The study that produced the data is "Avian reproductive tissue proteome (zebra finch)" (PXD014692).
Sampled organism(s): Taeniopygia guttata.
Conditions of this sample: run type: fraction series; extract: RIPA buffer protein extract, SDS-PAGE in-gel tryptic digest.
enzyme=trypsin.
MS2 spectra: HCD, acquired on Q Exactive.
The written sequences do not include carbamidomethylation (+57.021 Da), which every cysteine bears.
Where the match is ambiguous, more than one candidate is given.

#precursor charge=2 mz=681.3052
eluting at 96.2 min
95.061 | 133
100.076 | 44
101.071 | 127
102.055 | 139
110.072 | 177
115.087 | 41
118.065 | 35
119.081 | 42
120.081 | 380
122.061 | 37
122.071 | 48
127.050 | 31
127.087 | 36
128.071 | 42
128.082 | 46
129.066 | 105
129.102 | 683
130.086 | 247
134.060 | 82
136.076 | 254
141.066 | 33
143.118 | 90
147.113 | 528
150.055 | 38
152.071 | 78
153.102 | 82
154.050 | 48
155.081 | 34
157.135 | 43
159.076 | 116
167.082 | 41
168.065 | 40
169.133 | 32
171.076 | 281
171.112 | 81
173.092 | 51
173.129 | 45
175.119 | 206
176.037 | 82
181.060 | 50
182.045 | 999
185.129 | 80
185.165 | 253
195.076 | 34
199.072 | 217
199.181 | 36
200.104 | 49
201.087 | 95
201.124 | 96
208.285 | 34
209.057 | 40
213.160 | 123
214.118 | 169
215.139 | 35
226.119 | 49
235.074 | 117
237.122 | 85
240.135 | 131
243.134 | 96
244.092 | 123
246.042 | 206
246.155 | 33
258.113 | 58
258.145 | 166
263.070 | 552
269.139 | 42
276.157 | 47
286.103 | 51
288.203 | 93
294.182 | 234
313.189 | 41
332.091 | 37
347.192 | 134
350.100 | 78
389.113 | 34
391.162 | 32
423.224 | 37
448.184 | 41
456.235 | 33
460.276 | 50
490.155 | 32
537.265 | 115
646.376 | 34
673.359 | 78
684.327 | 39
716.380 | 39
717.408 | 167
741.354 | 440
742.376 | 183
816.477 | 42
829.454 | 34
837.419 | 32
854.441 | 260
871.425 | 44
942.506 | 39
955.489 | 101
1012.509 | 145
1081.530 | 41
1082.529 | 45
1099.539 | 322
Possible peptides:
* DM(+15.99)SGTLGFNEFK: confident
Modifications: oxidation on M2; Calculated mass: 1360.5969 Da; Bonds covered: 10 of 11
Annotated peaks:
  102.055 immonium E
  120.081 immonium F
  129.102 y1-H2O
  130.086 y1-NH3
  147.113 y1
  199.072 b2-CH4SO
  235.074 a2
  263.070 b2
  286.103 b3-CH4SO
  294.182 y2
  332.091 b3-H2O
  350.100 b3
  389.113 b4-H2O
  391.162 int FNE
  423.224 y3
  448.184 int GFNE
  490.155 b5-H2O
  537.265 y4
  684.327 y5
  741.354 y6
  837.419 y7-NH3
  854.441 y7
  955.489 y8
  1012.509 y9
  1081.530 y10-H2O
  1082.529 y10-NH3
  1099.539 y10